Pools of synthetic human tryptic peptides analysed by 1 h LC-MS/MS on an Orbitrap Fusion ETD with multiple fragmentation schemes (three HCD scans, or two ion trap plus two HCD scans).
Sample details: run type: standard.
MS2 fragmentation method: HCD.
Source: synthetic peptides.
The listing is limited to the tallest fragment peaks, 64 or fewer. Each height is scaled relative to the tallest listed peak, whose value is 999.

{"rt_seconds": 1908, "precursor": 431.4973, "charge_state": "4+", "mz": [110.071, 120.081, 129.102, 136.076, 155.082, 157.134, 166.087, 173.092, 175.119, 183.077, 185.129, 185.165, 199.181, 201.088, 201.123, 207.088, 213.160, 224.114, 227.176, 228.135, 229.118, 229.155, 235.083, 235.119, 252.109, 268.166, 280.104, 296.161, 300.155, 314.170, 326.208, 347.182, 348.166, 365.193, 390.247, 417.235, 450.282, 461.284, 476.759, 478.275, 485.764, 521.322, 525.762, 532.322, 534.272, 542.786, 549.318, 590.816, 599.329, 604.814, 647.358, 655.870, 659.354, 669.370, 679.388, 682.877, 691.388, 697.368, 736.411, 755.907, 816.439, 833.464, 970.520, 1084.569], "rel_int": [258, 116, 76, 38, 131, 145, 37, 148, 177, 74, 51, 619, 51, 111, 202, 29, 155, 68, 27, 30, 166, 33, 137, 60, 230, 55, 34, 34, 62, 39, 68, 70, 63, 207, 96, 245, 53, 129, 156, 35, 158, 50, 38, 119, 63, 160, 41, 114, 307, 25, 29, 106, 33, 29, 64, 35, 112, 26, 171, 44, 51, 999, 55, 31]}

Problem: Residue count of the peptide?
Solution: 16 residues long.

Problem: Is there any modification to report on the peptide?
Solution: No, none to report.

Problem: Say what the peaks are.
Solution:
| m/z | ion |
|---|---|
| 175.119 | y1 |
| 390.247 | y3 |
| 461.284 | y4 |
| 532.322 | y5 |
| 679.388 | y6 |
| 736.411 | y7 |
| 833.464 | y8 |
| 417.235 | y8 2+ |
| 970.520 | y9 |
| 485.764 | y9 2+ |
| 1084.569 | y10 |
| 542.786 | y10 2+ |
| 599.329 | y11 2+ |
| 655.870 | y12 2+ |
| 691.388 | y13 2+ |
| 755.907 | y14 2+ |
| 213.160 | b2 |
| 816.439 | y8-NH3 |
| 476.759 | y9-H2O 2+ |
| 534.272 | y10-NH3 2+ |
| 590.816 | y11-NH3 2+ |
| 647.358 | y12-NH3 2+ |
| 682.877 | y13-NH3 2+ |
| 185.165 | a2 |
| 155.082 | internal-PG |
| 157.134 | internal-AI-CO |
| 173.092 | internal-EA-CO |
| 183.077 | internal-EA-H2O |
| 185.129 | internal-AI |
| 199.181 | internal-IL-CO |
| 201.088 | internal-EA |
| 201.123 | internal-VE-CO |
| 224.114 | internal-NH-CO |
| 227.176 | internal-IL |
| 228.135 | internal-LN |
| 229.118 | internal-VE |
| 235.119 | internal-HP |
| 252.109 | internal-NH |
| 296.161 | internal-EAI-H2O |
| 300.155 | internal-VEA |
| 314.170 | internal-EAI |
| 365.193 | internal-LNH |
| 478.275 | internal-ILNH |
| 110.071 | imm. H |
| 120.081 | imm. F |

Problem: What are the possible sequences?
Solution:
* IVEAILNHPGFAASKR 99%